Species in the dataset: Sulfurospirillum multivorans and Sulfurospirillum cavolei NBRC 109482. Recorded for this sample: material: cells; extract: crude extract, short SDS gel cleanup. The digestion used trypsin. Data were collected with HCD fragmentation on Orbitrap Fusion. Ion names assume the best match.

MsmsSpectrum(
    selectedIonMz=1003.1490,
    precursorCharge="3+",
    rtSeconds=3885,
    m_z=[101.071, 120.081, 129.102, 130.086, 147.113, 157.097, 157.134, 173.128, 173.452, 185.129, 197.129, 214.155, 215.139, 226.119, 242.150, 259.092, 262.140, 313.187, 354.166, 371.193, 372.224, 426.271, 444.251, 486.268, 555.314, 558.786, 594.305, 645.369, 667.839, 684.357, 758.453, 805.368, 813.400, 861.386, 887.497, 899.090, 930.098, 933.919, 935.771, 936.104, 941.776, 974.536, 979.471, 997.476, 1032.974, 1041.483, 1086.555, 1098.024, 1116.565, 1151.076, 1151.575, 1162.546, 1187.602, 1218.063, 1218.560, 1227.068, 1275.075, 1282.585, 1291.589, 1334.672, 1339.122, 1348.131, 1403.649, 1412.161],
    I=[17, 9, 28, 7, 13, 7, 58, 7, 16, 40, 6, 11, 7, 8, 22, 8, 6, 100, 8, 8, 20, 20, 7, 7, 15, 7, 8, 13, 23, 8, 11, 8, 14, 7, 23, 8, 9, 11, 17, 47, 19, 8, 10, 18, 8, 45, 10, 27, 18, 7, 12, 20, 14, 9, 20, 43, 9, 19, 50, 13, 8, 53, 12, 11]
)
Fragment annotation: 147.113 y1 +K, 262.140 y2 +D, 645.369 y5 +NRL, 758.453 y6 +I, 887.497 y7 +E, 444.251 y7++, 1116.565 y9 +ND, 558.786 y9++, 1187.602 y10 +A, 594.305 y10++, 1334.672 y11 +F, 667.839 y11++, 805.368 y13++ +C[Carbamidomethyl]D, 933.919 y15++ +EQ, 1041.483 y17++ +SK, 1098.024 y18++ +I, 1162.546 y19++ +E, 1227.068 y20++ +E, 1291.589 y21++ +E, 1348.131 y22++ +L, 899.090 y22+++, 1412.161 y23++ +Q, 941.776 y23+++, 979.471 y24+++ +L, 185.129 b2 +AL, 313.187 b3 +Q, 426.271 b4 +L, 555.314 b5 +E, 684.357 b6 +E, 813.400 b7 +E, 129.102 y1-H2O, 130.086 y1-NH3, 1032.974 y17-NH3++, 1218.063 y20-H2O++, 1218.560 y20-NH3++, 1282.585 y21-H2O++, 1339.122 y22-H2O++, 1403.649 y23-NH3++, 157.134 a2, 997.476 p-NH3+++, 214.155 internal LQ-CO, 242.150 internal LQ, 259.092 internal EE, 371.193 internal QLE, 101.071 Imm-Q, 120.081 Imm-F
Proposed peptide: ALQLEEEISKEQC[Carbamidomethyl]DFANDEINRLDK
Confidence: 99%
Chemical formula: C126H203N35O48S
Monoisotopic mass: 3006.4240 Da
Precursor mass error: +0.4 ppm
Explained intensity: 81%
Cleavages seen: 18 of 24
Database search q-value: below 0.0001
Stretches of unproven order: S9-K10, E11-Q12, C13-D14, N17-D18, N21-L23